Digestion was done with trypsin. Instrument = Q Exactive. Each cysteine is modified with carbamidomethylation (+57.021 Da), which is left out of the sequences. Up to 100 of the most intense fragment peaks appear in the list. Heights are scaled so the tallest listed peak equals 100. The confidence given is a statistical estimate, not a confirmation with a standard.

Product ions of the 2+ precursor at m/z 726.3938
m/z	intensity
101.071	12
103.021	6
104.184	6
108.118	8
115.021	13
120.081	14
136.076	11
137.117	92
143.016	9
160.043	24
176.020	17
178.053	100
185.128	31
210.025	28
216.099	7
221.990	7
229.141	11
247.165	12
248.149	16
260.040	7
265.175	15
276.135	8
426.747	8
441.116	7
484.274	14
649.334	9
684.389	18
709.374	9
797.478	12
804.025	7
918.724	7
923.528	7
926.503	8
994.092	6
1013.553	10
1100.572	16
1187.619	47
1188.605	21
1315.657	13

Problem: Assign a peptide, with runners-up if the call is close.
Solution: K[+8.0142]QSSSEISLAVER[+10.0083]
Reliability: secure, 99%

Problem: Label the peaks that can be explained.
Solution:
185.128: y1
484.274: y4
684.389: y6
797.478: y7
926.503: y8
1013.553: y9
1100.572: y10
1187.619: y11
1315.657: y12
265.175: b2
649.334: y12-H2O^2
247.165: b2-H2O
248.149: b2-NH3
101.071: imm(Q)